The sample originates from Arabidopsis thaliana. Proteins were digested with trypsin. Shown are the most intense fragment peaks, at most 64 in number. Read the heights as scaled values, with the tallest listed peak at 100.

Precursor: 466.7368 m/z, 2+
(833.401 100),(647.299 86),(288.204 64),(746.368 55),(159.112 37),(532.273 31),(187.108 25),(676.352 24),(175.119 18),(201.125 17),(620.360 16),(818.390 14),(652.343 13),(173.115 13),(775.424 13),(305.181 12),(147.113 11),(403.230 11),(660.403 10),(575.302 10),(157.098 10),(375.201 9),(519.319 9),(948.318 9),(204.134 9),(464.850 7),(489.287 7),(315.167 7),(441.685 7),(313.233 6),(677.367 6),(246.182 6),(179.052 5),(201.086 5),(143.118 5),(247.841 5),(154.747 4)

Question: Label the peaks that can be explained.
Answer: y1 +R (175.119); y2 +L (288.204); y3 +D (403.230); y4 +E (532.273); y5 +D (647.299); y6 +V (746.368); y7 +S (833.401); b2 +VS (187.108); a2 (159.112)

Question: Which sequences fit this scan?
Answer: VSVDEDLR (almost certain)

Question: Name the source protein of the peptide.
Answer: RNA cytidine acetyltransferase 1 (At1g10490, Q9XIK4), residues 935 to 942 (not unique: other genes encoding it, 2).

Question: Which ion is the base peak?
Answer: The peak at m/z 833.401 belongs to y7, i.e. the last 7 residues (SVDEDLR), charge 1+.